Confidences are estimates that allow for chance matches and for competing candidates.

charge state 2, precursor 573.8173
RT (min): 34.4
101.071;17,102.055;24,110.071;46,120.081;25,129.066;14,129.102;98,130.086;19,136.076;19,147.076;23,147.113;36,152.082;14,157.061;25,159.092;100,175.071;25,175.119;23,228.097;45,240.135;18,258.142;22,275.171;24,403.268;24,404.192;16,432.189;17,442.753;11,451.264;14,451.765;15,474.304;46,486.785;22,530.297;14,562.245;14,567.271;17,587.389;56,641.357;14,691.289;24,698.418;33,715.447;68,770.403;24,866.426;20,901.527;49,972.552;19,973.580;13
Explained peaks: 101.071 = imm. Q | 129.102 = y1-H2O+ | 130.086 = y1-NH3+ | 147.076 = a2+ | 147.113 = y1+ | 157.061 = b2-H2O+ | 159.092 = imm. W | 175.071 = b2+ | 228.097 = b3-H2O+ | 258.142 = y2-NH3+ | 275.171 = y2+ | 403.268 = y3+ | 404.192 = a4+ | 432.189 = b4+ | 442.753 = y7-NH3++ | 451.264 = y7++ | 451.765 = y7++ 13C | 474.304 = y4+ | 486.785 = y8++ | 530.297 = y9++ | 587.389 = y5+ | 698.418 = y6-NH3+ | 715.447 = y6+ | 901.527 = y7+ | 972.552 = y8+
Suggested sequence: SSAWQLAKQK, probability 99%
Modified residues: none
Calculated mass: 1145.6193 Da
Precursor mass error: +0.6 ppm
Matched intensity: 73%
Organism: Homo sapiens
Residues the ladder does not order: none

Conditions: The sample is from Homo sapiens. Proteolysis was carried out with trypsin. For these spectra the fragmentation method was HCD.